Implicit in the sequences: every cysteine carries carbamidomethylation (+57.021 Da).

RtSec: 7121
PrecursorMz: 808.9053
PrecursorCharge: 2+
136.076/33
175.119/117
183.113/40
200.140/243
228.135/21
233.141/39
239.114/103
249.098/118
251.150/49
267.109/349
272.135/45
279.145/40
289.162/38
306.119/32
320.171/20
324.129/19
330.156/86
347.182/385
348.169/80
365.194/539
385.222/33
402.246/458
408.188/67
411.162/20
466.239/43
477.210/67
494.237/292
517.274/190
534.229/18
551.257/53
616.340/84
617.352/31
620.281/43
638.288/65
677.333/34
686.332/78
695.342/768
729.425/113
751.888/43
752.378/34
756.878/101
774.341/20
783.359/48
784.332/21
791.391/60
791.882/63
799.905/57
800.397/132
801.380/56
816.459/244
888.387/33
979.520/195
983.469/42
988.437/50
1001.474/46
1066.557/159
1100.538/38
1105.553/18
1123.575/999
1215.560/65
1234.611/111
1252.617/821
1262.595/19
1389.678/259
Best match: NIHEGSYSLVDLNR (prob. 99%)
PTMs: none
Molecular formula: C69H109N21O24
Precursor error: +0.4 ppm
Intensity explained: 90%
Bond coverage: 13 of 13
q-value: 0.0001
From protein: Aspartyl/glutamyl-tRNA(Asn/Gln) amidotransferase subunit B (gatB, O25372)
Location: 130-143
Organism: Helicobacter pylori
Precursor neutral mass: 1615.796 Da
Labelled peaks: {"136.076": "immonium Y", "175.119": "y1", "200.140": "a2", "228.135": "b2", "239.114": "internal-HE-CO", "249.098": "internal-HE-H2O", "251.150": "internal-IH", "267.109": "internal-HE", "272.135": "y2-NH3", "289.162": "y2", "306.119": "internal-HEG-H2O", "324.129": "internal-HEG", "347.182": "b3-H2O", "348.169": "b3-NH3", "365.194": "b3", "385.222": "y3-NH3", "402.246": "y3", "411.162": "internal-HEGS", "466.239": "a4", "477.210": "b4-NH3", "494.237": "b4", "517.274": "y4", "534.229": "b5-NH3", "551.257": "b5", "616.340": "y5", "620.281": "b6-H2O", "638.288": "b6", "686.332": "y12-H2O^2", "695.342": "y12^2", "729.425": "y6", "751.888": "y13^2", "784.332": "b7-NH3", "799.905": "prec-H2O^2", "800.397": "prec-NH3^2", "816.459": "y7", "888.387": "b8", "979.520": "y8", "1001.474": "b9", "1066.557": "y9", "1100.538": "b10", "1123.575": "y10", "1215.560": "b11", "1234.611": "y11-H2O", "1252.617": "y11", "1389.678": "y12"}

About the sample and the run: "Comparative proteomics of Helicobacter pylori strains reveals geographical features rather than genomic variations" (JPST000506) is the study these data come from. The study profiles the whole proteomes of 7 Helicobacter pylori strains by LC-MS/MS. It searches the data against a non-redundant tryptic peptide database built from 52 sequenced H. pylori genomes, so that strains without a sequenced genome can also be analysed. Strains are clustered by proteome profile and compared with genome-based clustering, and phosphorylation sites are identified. Sample conditions: organism: Helicobacter pylori. Enzyme used for proteolysis: trypsin.